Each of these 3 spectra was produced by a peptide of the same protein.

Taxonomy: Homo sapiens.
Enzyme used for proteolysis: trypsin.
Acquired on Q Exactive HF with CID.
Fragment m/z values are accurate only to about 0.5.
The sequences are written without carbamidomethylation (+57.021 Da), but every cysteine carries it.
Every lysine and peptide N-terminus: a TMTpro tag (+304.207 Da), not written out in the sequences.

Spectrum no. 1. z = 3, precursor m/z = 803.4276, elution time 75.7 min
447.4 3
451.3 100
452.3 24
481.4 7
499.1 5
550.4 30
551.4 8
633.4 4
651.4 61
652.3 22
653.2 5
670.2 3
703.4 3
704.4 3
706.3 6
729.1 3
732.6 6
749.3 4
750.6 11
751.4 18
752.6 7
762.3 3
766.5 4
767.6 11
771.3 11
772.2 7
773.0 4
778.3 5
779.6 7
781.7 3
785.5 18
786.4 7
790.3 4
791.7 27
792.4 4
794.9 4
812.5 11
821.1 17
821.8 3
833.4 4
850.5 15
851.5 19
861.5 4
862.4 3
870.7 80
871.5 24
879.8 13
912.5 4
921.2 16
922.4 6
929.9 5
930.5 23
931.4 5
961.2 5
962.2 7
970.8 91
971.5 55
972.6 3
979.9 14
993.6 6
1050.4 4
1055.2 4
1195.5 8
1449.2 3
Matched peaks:
| m/z | ion |
|---|---|
| 447.4 | b2 |
| 451.3 | y1 |
| 452.3 | y1 iso1 |
| 550.4 | y2 |
| 551.4 | y2 iso1 |
| 633.4 | y3-H2O |
| 651.4 | y3 |
| 652.3 | y3 iso1 |
| 749.3 | b5 |
| 750.6 | y4 |
| 821.1 | b13-H2O++ |
| 850.5 | b6 |
| 851.5 | y5 |
| 870.7 | b14-H2O++ |
| 879.8 | b14++ |
| 921.2 | b15-H2O++ |
| 970.8 | b16-H2O++ |
| 979.9 | b16++ |
| 1195.5 | b9 |
Peptide: AASSQTPTM(ox)CTTTVTVK
Probability: 99%

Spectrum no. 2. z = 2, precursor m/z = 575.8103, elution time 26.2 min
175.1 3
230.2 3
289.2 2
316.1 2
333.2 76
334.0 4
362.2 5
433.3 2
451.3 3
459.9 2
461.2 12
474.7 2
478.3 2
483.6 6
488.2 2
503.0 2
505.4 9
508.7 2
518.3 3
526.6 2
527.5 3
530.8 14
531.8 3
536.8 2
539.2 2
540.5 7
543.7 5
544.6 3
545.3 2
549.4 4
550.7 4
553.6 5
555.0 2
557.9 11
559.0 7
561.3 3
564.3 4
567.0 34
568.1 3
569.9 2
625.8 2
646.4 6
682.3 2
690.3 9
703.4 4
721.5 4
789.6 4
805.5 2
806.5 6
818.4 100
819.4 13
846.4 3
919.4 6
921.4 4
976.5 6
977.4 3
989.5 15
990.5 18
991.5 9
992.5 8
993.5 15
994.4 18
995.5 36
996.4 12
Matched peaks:
| m/z | ion |
|---|---|
| 175.1 | y1 |
| 316.1 | y3-NH3 |
| 333.2 | y3 |
| 362.2 | b1 |
| 433.3 | a2 |
| 461.2 | b2 |
| 488.2 | y5-NH3 |
| 505.4 | y5 |
| 518.3 | b3 |
| 567.0 | precursor-H2O++ |
| 646.4 | b4 |
| 690.3 | y7 |
| 703.4 | b5 |
| 818.4 | b6 |
| 819.4 | b6 iso1 |
| 919.4 | b7 |
| 976.5 | b8 |
| 977.4 | b8 iso1 |
Peptide: GVGQGDTGR
Probability: 99%

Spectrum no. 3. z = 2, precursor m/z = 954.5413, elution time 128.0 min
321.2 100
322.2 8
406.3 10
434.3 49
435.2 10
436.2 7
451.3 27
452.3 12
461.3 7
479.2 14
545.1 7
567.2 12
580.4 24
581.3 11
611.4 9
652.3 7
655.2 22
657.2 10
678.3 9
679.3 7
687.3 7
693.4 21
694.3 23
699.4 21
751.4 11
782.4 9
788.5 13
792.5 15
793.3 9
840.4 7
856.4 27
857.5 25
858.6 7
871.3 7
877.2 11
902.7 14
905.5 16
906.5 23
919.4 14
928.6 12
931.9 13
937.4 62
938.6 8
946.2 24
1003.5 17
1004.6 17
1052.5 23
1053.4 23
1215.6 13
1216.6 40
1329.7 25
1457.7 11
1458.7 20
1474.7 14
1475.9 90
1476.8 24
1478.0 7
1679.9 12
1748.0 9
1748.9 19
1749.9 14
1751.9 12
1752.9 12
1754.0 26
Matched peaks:
| m/z | ion |
|---|---|
| 406.3 | a1 |
| 434.3 | b1 |
| 435.2 | b1 iso1 |
| 451.3 | y1 |
| 580.4 | y2 |
| 581.3 | y2 iso1 |
| 678.3 | b3 |
| 693.4 | y3 |
| 792.5 | b4 |
| 793.3 | b4 iso1 |
| 856.4 | y4 |
| 905.5 | b5 |
| 1003.5 | y5 |
| 1052.5 | b6 |
| 1215.6 | b7 |
| 1457.7 | b9 |
| 1474.7 | y9 |
Peptide: EPFNLFYIEK
Probability: 99%

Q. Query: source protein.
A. Desmocollin-1 (DSC1, Q08554).

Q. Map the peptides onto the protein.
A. EPFNLFYIEK (180-189), AASSQTPTMCTTTVTVK (445-461), GVGQGDTGR (805-813).

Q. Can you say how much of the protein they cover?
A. In residues: 36 of 894, or 4%.